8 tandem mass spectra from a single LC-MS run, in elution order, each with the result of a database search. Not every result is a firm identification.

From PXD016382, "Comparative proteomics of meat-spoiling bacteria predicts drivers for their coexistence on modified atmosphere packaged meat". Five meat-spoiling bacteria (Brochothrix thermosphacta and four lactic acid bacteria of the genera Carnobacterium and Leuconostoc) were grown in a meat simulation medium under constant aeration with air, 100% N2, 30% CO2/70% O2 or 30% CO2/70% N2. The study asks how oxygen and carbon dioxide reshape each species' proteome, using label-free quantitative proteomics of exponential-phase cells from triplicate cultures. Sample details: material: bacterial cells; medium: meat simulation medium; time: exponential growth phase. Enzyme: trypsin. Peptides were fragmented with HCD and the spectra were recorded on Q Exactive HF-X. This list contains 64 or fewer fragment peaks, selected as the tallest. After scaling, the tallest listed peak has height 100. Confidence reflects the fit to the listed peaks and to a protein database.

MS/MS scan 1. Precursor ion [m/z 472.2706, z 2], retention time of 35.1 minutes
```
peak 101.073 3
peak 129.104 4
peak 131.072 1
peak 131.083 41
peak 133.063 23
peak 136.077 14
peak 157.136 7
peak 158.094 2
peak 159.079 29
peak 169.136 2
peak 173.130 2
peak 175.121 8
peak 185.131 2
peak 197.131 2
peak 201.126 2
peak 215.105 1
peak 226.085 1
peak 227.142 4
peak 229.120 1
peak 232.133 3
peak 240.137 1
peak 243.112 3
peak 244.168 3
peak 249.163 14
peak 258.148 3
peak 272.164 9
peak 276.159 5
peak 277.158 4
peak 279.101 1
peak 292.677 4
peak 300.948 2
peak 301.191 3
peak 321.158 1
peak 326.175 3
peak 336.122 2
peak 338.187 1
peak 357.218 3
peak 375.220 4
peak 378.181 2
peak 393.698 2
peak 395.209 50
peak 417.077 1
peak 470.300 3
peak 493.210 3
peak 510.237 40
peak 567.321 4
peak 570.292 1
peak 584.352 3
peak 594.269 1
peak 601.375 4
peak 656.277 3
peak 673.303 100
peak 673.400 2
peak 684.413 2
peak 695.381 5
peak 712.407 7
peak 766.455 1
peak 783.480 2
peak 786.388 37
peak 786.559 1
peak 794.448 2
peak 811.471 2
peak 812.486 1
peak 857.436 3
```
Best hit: KIDLNQVN [0.90]
Interpreted peaks:
```
peak 101.073 3 imm(Q)
peak 129.104 4 n/a
peak 131.072 1 n/a
peak 131.083 41 n/a
peak 133.063 23 y1
peak 136.077 14 n/a
peak 157.136 7 n/a
peak 158.094 2 n/a
peak 159.079 29 n/a
peak 169.136 2 n/a
peak 173.130 2 n/a
peak 175.121 8 n/a
peak 185.131 2 n/a
peak 197.131 2 n/a
peak 201.126 2 n/a
peak 215.105 1 y2-NH3
peak 226.085 1 n/a
peak 227.142 4 b4-NH3++
peak 229.120 1 n/a
peak 232.133 3 y2
peak 240.137 1 n/a
peak 243.112 3 n/a
peak 244.168 3 n/a
peak 249.163 14 n/a
peak 258.148 3 n/a
peak 272.164 9 n/a
peak 276.159 5 n/a
peak 277.158 4 n/a
peak 279.101 1 n/a
peak 292.677 4 b5++
peak 300.948 2 n/a
peak 301.191 3 n/a
peak 321.158 1 n/a
peak 326.175 3 n/a
peak 336.122 2 n/a
peak 338.187 1 n/a
peak 357.218 3 b3
peak 375.220 4 n/a
peak 378.181 2 n/a
peak 393.698 2 n/a
peak 395.209 50 n/a
peak 417.077 1 n/a
peak 470.300 3 b4
peak 493.210 3 n/a
peak 510.237 40 n/a
peak 567.321 4 b5-NH3
peak 570.292 1 y5-NH3
peak 584.352 3 b5
peak 594.269 1 n/a
peak 601.375 4 n/a
peak 656.277 3 n/a
peak 673.303 100 n/a
peak 673.400 2 n/a
peak 684.413 2 a6
peak 695.381 5 b6-NH3
peak 712.407 7 b6
peak 766.455 1 n/a
peak 783.480 2 a7
peak 786.388 37 n/a
peak 786.559 1 n/a
peak 794.448 2 b7-NH3
peak 811.471 2 b7
peak 812.486 1 n/a
peak 857.436 3 n/a
```

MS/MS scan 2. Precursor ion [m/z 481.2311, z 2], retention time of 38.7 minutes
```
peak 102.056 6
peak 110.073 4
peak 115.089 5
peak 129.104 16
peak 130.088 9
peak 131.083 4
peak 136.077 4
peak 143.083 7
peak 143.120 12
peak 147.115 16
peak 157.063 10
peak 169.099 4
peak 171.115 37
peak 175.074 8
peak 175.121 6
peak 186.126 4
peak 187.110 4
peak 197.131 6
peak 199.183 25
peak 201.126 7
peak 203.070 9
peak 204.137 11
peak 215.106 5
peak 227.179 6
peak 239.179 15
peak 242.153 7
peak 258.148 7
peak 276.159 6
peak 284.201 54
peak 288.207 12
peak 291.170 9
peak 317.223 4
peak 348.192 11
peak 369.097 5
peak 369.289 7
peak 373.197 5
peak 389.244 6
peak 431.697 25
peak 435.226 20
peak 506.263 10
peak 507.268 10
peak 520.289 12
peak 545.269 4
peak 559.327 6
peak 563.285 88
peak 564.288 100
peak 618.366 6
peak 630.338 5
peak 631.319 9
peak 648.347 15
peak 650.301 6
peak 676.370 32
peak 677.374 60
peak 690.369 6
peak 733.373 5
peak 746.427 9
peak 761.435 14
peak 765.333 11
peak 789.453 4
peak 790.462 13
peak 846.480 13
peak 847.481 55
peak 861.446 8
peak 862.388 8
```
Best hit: VPDGMWEK [0.90]
Interpreted peaks:
```
peak 102.056 6 imm(E)
peak 110.073 4 n/a
peak 115.089 5 n/a
peak 129.104 16 y1-H2O
peak 130.088 9 y1-NH3
peak 131.083 4 n/a
peak 136.077 4 n/a
peak 143.083 7 n/a
peak 143.120 12 n/a
peak 147.115 16 y1
peak 157.063 10 n/a
peak 169.099 4 n/a
peak 171.115 37 n/a
peak 175.074 8 n/a
peak 175.121 6 n/a
peak 186.126 4 n/a
peak 187.110 4 n/a
peak 197.131 6 b2
peak 199.183 25 n/a
peak 201.126 7 n/a
peak 203.070 9 n/a
peak 204.137 11 n/a
peak 215.106 5 n/a
peak 227.179 6 n/a
peak 239.179 15 n/a
peak 242.153 7 n/a
peak 258.148 7 y2-H2O
peak 276.159 6 y2
peak 284.201 54 n/a
peak 288.207 12 n/a
peak 291.170 9 n/a
peak 317.223 4 n/a
peak 348.192 11 n/a
peak 369.097 5 n/a
peak 369.289 7 n/a
peak 373.197 5 n/a
peak 389.244 6 n/a
peak 431.697 25 y7++
peak 435.226 20 n/a
peak 506.263 10 n/a
peak 507.268 10 n/a
peak 520.289 12 n/a
peak 545.269 4 n/a
peak 559.327 6 n/a
peak 563.285 88 n/a
peak 564.288 100 n/a
peak 618.366 6 n/a
peak 630.338 5 n/a
peak 631.319 9 n/a
peak 648.347 15 n/a
peak 650.301 6 y5
peak 676.370 32 n/a
peak 677.374 60 n/a
peak 690.369 6 n/a
peak 733.373 5 n/a
peak 746.427 9 n/a
peak 761.435 14 n/a
peak 765.333 11 y6
peak 789.453 4 n/a
peak 790.462 13 n/a
peak 846.480 13 n/a
peak 847.481 55 n/a
peak 861.446 8 n/a
peak 862.388 8 y7
```

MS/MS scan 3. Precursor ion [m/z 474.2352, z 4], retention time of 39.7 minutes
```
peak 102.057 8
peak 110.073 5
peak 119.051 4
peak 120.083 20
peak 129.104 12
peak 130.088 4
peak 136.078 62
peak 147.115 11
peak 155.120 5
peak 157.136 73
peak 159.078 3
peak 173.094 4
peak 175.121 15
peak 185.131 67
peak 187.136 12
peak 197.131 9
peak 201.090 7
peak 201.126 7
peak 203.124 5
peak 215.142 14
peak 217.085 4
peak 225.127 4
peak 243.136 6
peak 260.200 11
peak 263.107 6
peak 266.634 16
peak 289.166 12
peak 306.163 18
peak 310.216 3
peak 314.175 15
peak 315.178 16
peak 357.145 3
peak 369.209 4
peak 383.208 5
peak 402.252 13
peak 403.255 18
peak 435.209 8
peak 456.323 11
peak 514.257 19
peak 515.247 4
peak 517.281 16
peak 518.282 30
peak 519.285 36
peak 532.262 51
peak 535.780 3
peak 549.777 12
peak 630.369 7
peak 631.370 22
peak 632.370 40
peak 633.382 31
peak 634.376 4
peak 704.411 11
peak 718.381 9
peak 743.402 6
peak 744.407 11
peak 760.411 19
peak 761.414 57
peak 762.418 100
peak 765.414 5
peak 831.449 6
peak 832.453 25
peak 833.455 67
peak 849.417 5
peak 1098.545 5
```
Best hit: KTHNQGVFDAYTPEMR [0.90]
Interpreted peaks:
```
peak 102.057 8 imm(E)
peak 110.073 5 imm(H)
peak 119.051 4 n/a
peak 120.083 20 imm(F)
peak 129.104 12 n/a
peak 130.088 4 n/a
peak 136.078 62 imm(Y)
peak 147.115 11 n/a
peak 155.120 5 n/a
peak 157.136 73 n/a
peak 159.078 3 n/a
peak 173.094 4 n/a
peak 175.121 15 y1
peak 185.131 67 n/a
peak 187.136 12 n/a
peak 197.131 9 n/a
peak 201.090 7 n/a
peak 201.126 7 n/a
peak 203.124 5 n/a
peak 215.142 14 n/a
peak 217.085 4 n/a
peak 225.127 4 n/a
peak 243.136 6 n/a
peak 260.200 11 n/a
peak 263.107 6 n/a
peak 266.634 16 y4++
peak 289.166 12 n/a
peak 306.163 18 y2
peak 310.216 3 n/a
peak 314.175 15 n/a
peak 315.178 16 n/a
peak 357.145 3 n/a
peak 369.209 4 n/a
peak 383.208 5 b7++
peak 402.252 13 n/a
peak 403.255 18 n/a
peak 435.209 8 y3
peak 456.323 11 n/a
peak 514.257 19 b9++
peak 515.247 4 n/a
peak 517.281 16 n/a
peak 518.282 30 n/a
peak 519.285 36 n/a
peak 532.262 51 y4
peak 535.780 3 n/a
peak 549.777 12 b10++
peak 630.369 7 n/a
peak 631.370 22 n/a
peak 632.370 40 n/a
peak 633.382 31 n/a
peak 634.376 4 n/a
peak 704.411 11 n/a
peak 718.381 9 n/a
peak 743.402 6 n/a
peak 744.407 11 n/a
peak 760.411 19 n/a
peak 761.414 57 n/a
peak 762.418 100 n/a
peak 765.414 5 b7
peak 831.449 6 n/a
peak 832.453 25 n/a
peak 833.455 67 n/a
peak 849.417 5 n/a
peak 1098.545 5 b10
```

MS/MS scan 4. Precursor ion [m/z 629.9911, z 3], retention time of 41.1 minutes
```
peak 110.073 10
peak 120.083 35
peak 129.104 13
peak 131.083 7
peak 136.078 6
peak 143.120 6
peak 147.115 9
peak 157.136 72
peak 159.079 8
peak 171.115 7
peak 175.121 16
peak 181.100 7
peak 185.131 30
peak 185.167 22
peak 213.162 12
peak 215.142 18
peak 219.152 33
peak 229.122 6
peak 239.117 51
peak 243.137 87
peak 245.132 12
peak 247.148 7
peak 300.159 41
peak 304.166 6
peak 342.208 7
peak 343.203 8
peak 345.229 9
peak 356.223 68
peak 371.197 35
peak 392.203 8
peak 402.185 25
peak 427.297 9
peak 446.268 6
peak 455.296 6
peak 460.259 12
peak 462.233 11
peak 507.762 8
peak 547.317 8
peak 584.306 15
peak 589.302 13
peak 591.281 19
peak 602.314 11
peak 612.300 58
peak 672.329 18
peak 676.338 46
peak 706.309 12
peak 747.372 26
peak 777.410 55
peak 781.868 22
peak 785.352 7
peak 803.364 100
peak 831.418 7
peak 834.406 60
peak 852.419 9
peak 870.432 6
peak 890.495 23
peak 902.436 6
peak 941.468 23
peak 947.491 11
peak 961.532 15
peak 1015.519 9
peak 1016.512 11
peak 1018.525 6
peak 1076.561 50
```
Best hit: DKDLAEPTAISASEDAVR [0.99]
Interpreted peaks:
```
peak 110.073 10 n/a
peak 120.083 35 n/a
peak 129.104 13 n/a
peak 131.083 7 n/a
peak 136.078 6 n/a
peak 143.120 6 n/a
peak 147.115 9 n/a
peak 157.136 72 n/a
peak 159.079 8 n/a
peak 171.115 7 n/a
peak 175.121 16 y1
peak 181.100 7 n/a
peak 185.131 30 n/a
peak 185.167 22 n/a
peak 213.162 12 n/a
peak 215.142 18 n/a
peak 219.152 33 n/a
peak 229.122 6 n/a
peak 239.117 51 n/a
peak 243.137 87 n/a
peak 245.132 12 n/a
peak 247.148 7 n/a
peak 300.159 41 n/a
peak 304.166 6 n/a
peak 342.208 7 n/a
peak 343.203 8 n/a
peak 345.229 9 y3
peak 356.223 68 n/a
peak 371.197 35 n/a
peak 392.203 8 n/a
peak 402.185 25 n/a
peak 427.297 9 n/a
peak 446.268 6 n/a
peak 455.296 6 n/a
peak 460.259 12 y4
peak 462.233 11 b9-H2O++
peak 507.762 8 n/a
peak 547.317 8 n/a
peak 584.306 15 n/a
peak 589.302 13 y5
peak 591.281 19 n/a
peak 602.314 11 n/a
peak 612.300 58 n/a
peak 672.329 18 b6
peak 676.338 46 y6
peak 706.309 12 n/a
peak 747.372 26 y7
peak 777.410 55 n/a
peak 781.868 22 n/a
peak 785.352 7 n/a
peak 803.364 100 n/a
peak 831.418 7 n/a
peak 834.406 60 y8
peak 852.419 9 b8-H2O
peak 870.432 6 b8
peak 890.495 23 n/a
peak 902.436 6 n/a
peak 941.468 23 b9
peak 947.491 11 y9
peak 961.532 15 n/a
peak 1015.519 9 n/a
peak 1016.512 11 n/a
peak 1018.525 6 y10
peak 1076.561 50 n/a
```
Probably co-isolated: AIDAITETAVEK (2+), giving y1 147.115, b2 185.131, b3 300.159, b4 371.197, y4 446.268, y5 547.317, y7 777.410, y8 890.495, y9 961.532, y10 1076.561

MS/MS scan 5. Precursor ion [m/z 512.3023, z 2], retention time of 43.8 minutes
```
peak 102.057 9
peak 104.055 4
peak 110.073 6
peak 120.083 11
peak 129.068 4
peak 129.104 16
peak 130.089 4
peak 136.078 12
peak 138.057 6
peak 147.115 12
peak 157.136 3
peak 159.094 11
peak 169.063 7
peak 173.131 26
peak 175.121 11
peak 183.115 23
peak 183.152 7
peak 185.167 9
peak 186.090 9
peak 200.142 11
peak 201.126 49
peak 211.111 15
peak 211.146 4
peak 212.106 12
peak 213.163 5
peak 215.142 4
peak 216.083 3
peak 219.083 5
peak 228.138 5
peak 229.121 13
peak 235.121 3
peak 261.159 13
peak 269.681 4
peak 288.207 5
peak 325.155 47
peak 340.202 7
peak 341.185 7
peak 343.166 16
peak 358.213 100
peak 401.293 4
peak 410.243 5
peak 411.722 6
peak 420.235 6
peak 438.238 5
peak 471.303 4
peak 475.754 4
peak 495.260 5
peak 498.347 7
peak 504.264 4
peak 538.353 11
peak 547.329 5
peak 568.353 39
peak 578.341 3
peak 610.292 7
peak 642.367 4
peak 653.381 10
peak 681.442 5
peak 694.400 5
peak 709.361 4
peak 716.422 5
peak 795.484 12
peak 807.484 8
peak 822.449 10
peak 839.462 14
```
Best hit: EVNLPIPNK [0.99]
Interpreted peaks:
```
peak 102.057 9 a1
peak 104.055 4 n/a
peak 110.073 6 n/a
peak 120.083 11 n/a
peak 129.068 4 n/a
peak 129.104 16 y1-H2O
peak 130.089 4 y1-NH3
peak 136.078 12 n/a
peak 138.057 6 n/a
peak 147.115 12 y1
peak 157.136 3 n/a
peak 159.094 11 n/a
peak 169.063 7 n/a
peak 173.131 26 n/a
peak 175.121 11 n/a
peak 183.115 23 n/a
peak 183.152 7 int. LP-CO
peak 185.167 9 n/a
peak 186.090 9 n/a
peak 200.142 11 int. NL-CO
peak 201.126 49 a2
peak 211.111 15 b2-H2O
peak 211.146 4 int. LP
peak 212.106 12 int. PN
peak 213.163 5 n/a
peak 215.142 4 n/a
peak 216.083 3 n/a
peak 219.083 5 n/a
peak 228.138 5 int. NL
peak 229.121 13 b2
peak 235.121 3 n/a
peak 261.159 13 y2
peak 269.681 4 n/a
peak 288.207 5 n/a
peak 325.155 47 b3-H2O
peak 340.202 7 y3-H2O
peak 341.185 7 y3-NH3
peak 343.166 16 b3
peak 358.213 100 y3
peak 401.293 4 n/a
peak 410.243 5 n/a
peak 411.722 6 n/a
peak 420.235 6 n/a
peak 438.238 5 b4-H2O
peak 471.303 4 y4
peak 475.754 4 n/a
peak 495.260 5 n/a
peak 498.347 7 n/a
peak 504.264 4 n/a
peak 538.353 11 n/a
peak 547.329 5 n/a
peak 568.353 39 y5
peak 578.341 3 n/a
peak 610.292 7 n/a
peak 642.367 4 n/a
peak 653.381 10 n/a
peak 681.442 5 y6
peak 694.400 5 n/a
peak 709.361 4 n/a
peak 716.422 5 n/a
peak 795.484 12 y7
peak 807.484 8 n/a
peak 822.449 10 n/a
peak 839.462 14 n/a
```

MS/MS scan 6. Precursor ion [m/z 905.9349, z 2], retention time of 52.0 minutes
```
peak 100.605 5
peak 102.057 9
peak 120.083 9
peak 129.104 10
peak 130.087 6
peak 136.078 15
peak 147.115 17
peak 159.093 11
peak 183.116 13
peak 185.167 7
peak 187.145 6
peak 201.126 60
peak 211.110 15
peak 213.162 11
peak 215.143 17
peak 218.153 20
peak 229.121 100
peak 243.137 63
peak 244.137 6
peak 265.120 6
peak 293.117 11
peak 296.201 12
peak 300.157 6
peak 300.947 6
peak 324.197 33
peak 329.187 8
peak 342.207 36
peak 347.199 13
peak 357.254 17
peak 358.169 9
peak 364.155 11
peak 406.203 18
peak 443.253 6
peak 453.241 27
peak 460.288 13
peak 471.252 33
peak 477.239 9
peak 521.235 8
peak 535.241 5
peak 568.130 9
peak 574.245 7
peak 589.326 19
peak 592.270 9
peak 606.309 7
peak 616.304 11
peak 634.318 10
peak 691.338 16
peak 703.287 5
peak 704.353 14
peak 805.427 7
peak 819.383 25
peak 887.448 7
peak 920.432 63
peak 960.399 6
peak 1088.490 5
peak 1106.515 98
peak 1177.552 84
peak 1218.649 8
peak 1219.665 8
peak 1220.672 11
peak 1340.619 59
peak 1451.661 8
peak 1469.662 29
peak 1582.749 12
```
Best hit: EVIEYAWTDDELEAK [0.99]
Interpreted peaks:
```
peak 100.605 5 n/a
peak 102.057 9 a1
peak 120.083 9 n/a
peak 129.104 10 y1-H2O
peak 130.087 6 y1-NH3
peak 136.078 15 imm(Y)
peak 147.115 17 y1
peak 159.093 11 imm(W)
peak 183.116 13 n/a
peak 185.167 7 int. VI-CO
peak 187.145 6 n/a
peak 201.126 60 a2
peak 211.110 15 b2-H2O
peak 213.162 11 int. VI
peak 215.143 17 int. IE-CO
peak 218.153 20 y2
peak 229.121 100 b2
peak 243.137 63 int. IE
peak 244.137 6 n/a
peak 265.120 6 int. EY-CO
peak 293.117 11 int. EY
peak 296.201 12 n/a
peak 300.157 6 n/a
peak 300.947 6 n/a
peak 324.197 33 b3-H2O
peak 329.187 8 y3-H2O
peak 342.207 36 b3
peak 347.199 13 y3
peak 357.254 17 n/a
peak 358.169 9 int. DEL
peak 364.155 11 int. EYA
peak 406.203 18 int. IEY
peak 443.253 6 y4-NH3
peak 453.241 27 b4-H2O
peak 460.288 13 y4
peak 471.252 33 b4
peak 477.239 9 int. IEYA
peak 521.235 8 n/a
peak 535.241 5 n/a
peak 568.130 9 n/a
peak 574.245 7 n/a
peak 589.326 19 y5
peak 592.270 9 n/a
peak 606.309 7 n/a
peak 616.304 11 b5-H2O
peak 634.318 10 b5
peak 691.338 16 n/a
peak 703.287 5 n/a
peak 704.353 14 y6
peak 805.427 7 n/a
peak 819.383 25 y7
peak 887.448 7 n/a
peak 920.432 63 y8
peak 960.399 6 n/a
peak 1088.490 5 n/a
peak 1106.515 98 y9
peak 1177.552 84 y10
peak 1218.649 8 n/a
peak 1219.665 8 n/a
peak 1220.672 11 n/a
peak 1340.619 59 y11
peak 1451.661 8 y12-H2O
peak 1469.662 29 y12
peak 1582.749 12 y13
```

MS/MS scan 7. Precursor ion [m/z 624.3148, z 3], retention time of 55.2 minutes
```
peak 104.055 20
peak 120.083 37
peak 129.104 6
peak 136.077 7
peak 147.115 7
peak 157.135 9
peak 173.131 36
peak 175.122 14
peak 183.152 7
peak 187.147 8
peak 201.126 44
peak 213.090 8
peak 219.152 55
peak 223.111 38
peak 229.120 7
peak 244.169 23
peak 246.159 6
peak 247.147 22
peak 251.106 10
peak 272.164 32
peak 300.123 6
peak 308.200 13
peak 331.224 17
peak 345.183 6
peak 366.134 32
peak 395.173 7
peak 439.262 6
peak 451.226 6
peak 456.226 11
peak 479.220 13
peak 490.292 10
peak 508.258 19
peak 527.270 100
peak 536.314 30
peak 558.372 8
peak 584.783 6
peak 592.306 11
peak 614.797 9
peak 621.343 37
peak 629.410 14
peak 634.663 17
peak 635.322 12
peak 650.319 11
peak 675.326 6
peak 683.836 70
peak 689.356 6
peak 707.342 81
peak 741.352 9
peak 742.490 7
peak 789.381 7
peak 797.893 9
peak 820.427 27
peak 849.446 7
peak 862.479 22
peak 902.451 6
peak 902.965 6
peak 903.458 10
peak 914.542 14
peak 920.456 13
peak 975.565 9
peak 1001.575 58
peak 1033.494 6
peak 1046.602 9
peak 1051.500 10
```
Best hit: AGHEIIPDSMIGC[+57.0215]MLAR [0.99]
Interpreted peaks:
```
peak 104.055 20 imm(M)
peak 120.083 37 n/a
peak 129.104 6 n/a
peak 136.077 7 n/a
peak 147.115 7 n/a
peak 157.135 9 n/a
peak 173.131 36 n/a
peak 175.122 14 y1
peak 183.152 7 n/a
peak 187.147 8 n/a
peak 201.126 44 n/a
peak 213.090 8 n/a
peak 219.152 55 n/a
peak 223.111 38 n/a
peak 229.120 7 n/a
peak 244.169 23 n/a
peak 246.159 6 y2
peak 247.147 22 n/a
peak 251.106 10 n/a
peak 272.164 32 n/a
peak 300.123 6 int. PDS
peak 308.200 13 n/a
peak 331.224 17 n/a
peak 345.183 6 n/a
peak 366.134 32 n/a
peak 395.173 7 b4
peak 439.262 6 int. IIPD
peak 451.226 6 n/a
peak 456.226 11 n/a
peak 479.220 13 n/a
peak 490.292 10 y4
peak 508.258 19 b5
peak 527.270 100 n/a
peak 536.314 30 n/a
peak 558.372 8 n/a
peak 584.783 6 n/a
peak 592.306 11 n/a
peak 614.797 9 n/a
peak 621.343 37 b6
peak 629.410 14 n/a
peak 634.663 17 n/a
peak 635.322 12 n/a
peak 650.319 11 y5
peak 675.326 6 n/a
peak 683.836 70 n/a
peak 689.356 6 n/a
peak 707.342 81 y6
peak 741.352 9 n/a
peak 742.490 7 n/a
peak 789.381 7 n/a
peak 797.893 9 n/a
peak 820.427 27 y7
peak 849.446 7 n/a
peak 862.479 22 n/a
peak 902.451 6 b9-H2O
peak 902.965 6 n/a
peak 903.458 10 n/a
peak 914.542 14 n/a
peak 920.456 13 b9
peak 975.565 9 n/a
peak 1001.575 58 n/a
peak 1033.494 6 b10-H2O
peak 1046.602 9 n/a
peak 1051.500 10 b10
```
Probably co-isolated: VFSGDIAAAVGLK (2+), giving y1 147.115, b2 247.147, y6 558.372, y7 629.410, y8 742.490, y10 914.542, y11 1001.575

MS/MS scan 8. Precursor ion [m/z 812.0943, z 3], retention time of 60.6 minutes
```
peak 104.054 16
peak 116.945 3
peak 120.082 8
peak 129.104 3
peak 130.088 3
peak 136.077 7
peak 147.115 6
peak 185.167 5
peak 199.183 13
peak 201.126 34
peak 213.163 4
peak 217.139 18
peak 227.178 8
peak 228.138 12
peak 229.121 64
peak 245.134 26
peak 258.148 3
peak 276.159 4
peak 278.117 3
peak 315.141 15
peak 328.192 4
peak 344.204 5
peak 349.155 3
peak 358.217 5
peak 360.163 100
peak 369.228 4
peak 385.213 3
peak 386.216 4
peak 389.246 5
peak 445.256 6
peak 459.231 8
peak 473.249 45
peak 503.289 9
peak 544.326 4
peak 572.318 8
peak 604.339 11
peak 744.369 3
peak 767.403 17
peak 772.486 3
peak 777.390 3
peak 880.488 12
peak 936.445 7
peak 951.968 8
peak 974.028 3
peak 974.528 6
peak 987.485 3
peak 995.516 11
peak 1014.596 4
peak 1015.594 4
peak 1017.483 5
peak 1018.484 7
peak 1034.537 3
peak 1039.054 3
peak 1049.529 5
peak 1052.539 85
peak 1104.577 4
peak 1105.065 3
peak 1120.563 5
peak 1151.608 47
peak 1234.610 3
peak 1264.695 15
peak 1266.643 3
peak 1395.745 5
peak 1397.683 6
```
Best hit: INMEYNDEAIQVLEGLEAVRK [0.60]
Interpreted peaks:
```
peak 104.054 16 imm(M)
peak 116.945 3 n/a
peak 120.082 8 n/a
peak 129.104 3 n/a
peak 130.088 3 y1-NH3
peak 136.077 7 imm(Y)
peak 147.115 6 y1
peak 185.167 5 n/a
peak 199.183 13 n/a
peak 201.126 34 n/a
peak 213.163 4 n/a
peak 217.139 18 n/a
peak 227.178 8 n/a
peak 228.138 12 b2
peak 229.121 64 n/a
peak 245.134 26 n/a
peak 258.148 3 n/a
peak 276.159 4 n/a
peak 278.117 3 n/a
peak 315.141 15 n/a
peak 328.192 4 n/a
peak 344.204 5 n/a
peak 349.155 3 n/a
peak 358.217 5 n/a
peak 360.163 100 n/a
peak 369.228 4 n/a
peak 385.213 3 n/a
peak 386.216 4 n/a
peak 389.246 5 n/a
peak 445.256 6 n/a
peak 459.231 8 n/a
peak 473.249 45 n/a
peak 503.289 9 n/a
peak 544.326 4 n/a
peak 572.318 8 n/a
peak 604.339 11 n/a
peak 744.369 3 n/a
peak 767.403 17 n/a
peak 772.486 3 n/a
peak 777.390 3 n/a
peak 880.488 12 n/a
peak 936.445 7 n/a
peak 951.968 8 n/a
peak 974.028 3 y17++
peak 974.528 6 y17++ M+1
peak 987.485 3 n/a
peak 995.516 11 n/a
peak 1014.596 4 y9
peak 1015.594 4 y9 M+1
peak 1017.483 5 n/a
peak 1018.484 7 n/a
peak 1034.537 3 n/a
peak 1039.054 3 n/a
peak 1049.529 5 n/a
peak 1052.539 85 n/a
peak 1104.577 4 n/a
peak 1105.065 3 n/a
peak 1120.563 5 n/a
peak 1151.608 47 n/a
peak 1234.610 3 n/a
peak 1264.695 15 n/a
peak 1266.643 3 n/a
peak 1395.745 5 n/a
peak 1397.683 6 n/a
```